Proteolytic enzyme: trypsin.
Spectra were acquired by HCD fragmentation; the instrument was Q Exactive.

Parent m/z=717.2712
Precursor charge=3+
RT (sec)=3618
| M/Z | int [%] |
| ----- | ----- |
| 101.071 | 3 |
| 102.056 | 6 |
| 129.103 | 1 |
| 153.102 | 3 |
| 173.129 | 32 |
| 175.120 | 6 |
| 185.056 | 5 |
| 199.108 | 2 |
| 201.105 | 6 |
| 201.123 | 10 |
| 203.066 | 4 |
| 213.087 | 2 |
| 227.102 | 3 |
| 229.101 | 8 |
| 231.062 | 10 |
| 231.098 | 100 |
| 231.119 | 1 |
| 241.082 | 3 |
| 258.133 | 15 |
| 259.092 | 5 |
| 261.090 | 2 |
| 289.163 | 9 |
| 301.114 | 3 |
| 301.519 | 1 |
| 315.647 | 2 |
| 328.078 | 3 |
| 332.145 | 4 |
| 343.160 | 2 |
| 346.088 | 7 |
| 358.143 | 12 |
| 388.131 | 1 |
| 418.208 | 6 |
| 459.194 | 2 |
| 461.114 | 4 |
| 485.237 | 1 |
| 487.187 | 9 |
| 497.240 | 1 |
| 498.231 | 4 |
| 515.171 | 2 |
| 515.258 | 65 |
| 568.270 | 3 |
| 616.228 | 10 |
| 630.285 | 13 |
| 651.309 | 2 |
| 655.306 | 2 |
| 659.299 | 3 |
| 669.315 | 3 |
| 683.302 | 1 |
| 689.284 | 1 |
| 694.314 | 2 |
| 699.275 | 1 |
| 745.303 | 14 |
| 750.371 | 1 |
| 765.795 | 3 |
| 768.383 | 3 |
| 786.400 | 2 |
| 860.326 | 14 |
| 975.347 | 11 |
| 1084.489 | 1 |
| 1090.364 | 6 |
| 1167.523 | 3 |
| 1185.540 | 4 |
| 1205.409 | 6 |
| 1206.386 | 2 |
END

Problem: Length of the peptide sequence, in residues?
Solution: 18 amino acid residues.

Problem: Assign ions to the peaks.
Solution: 175.120 y1 +R | 289.163 y2 +N | 418.208 y3 +E | 515.258 y4 +P | 258.133 y4^2 | 630.285 y5 +D | 315.647 y5^2 | 745.303 y6 +D | 860.326 y7 +D | 1205.409 y10 +DDD | 201.123 b2 +TV | 497.240 y4-H2O | 498.231 y4-NH3 | 173.129 a2 | 199.108 internal PE-CO | 201.105 internal PM-CO | 203.066 internal DD-CO | 213.087 internal DP | 227.102 internal PE | 229.101 internal PM | 231.062 internal DD | 231.098 internal EE-CO | 241.082 internal EE-H2O | 259.092 internal EE | 261.090 internal ME | 346.088 internal DDD | 358.143 internal PME | 461.114 internal DDDD | 487.187 internal PMEE | 616.228 internal PMEEE | 102.056 imm. E

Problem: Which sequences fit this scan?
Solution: TVPMEEEEDDDDDDPENR [0.99]

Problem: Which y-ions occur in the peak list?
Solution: y1, y2, y3, y4, y5, y6, y7 and y10.

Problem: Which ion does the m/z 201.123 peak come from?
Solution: The signal at m/z 201.123 is annotated b2: the first 2 residues (TV), charge 1+.

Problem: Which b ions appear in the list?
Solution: b2.